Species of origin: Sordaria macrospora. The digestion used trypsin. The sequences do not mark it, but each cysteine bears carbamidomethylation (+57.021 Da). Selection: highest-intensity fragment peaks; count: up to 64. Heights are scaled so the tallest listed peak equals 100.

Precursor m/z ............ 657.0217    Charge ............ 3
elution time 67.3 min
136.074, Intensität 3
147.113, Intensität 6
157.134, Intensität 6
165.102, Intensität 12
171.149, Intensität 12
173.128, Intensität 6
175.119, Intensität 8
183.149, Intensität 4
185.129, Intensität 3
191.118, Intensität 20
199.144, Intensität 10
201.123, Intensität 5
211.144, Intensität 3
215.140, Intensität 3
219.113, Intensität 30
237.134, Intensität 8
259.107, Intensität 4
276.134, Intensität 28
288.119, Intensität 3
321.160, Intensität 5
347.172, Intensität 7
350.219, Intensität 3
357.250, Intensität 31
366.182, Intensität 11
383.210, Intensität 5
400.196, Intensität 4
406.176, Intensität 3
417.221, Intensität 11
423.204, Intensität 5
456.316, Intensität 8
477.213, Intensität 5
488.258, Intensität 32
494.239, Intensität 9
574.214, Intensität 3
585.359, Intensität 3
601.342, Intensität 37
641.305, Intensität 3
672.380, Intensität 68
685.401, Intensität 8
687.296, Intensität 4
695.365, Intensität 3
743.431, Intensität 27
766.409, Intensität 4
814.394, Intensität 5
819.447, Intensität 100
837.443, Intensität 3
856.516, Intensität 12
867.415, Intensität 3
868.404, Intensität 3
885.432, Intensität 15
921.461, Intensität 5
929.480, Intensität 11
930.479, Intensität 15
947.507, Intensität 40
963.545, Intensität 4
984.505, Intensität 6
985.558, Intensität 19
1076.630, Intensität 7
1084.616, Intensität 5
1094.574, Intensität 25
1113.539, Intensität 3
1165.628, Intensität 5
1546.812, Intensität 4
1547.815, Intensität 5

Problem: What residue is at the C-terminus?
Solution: That is lysine (K).

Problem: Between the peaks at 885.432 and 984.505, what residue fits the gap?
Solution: With a residue mass of 99.068, valine (V) matches the gap of 99.073.

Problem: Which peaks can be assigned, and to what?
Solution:
147.113,y1
357.250,y3
456.316,y4
585.359,y5
743.431,y7
856.516,y8
985.558,y9
1084.616,y10
199.144,b2
814.394,b8
885.432,b9
984.505,b10
1113.539,b11
867.415,b9-H2O
868.404,b9-NH3
171.149,a2
288.119,internal-SAE

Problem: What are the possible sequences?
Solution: VVLSEDGNAVEISAEVPIK (99%)
Probable second peptide in the scan: FAFQFALANQR (2+, m/z 656.84): y1 175.119, b2 219.113, b3 366.182, y3 417.221, y4 488.258, b4 494.239, y5 601.342, b5 641.305, y6 672.380, y7 819.447, y8 947.507, y9 1094.574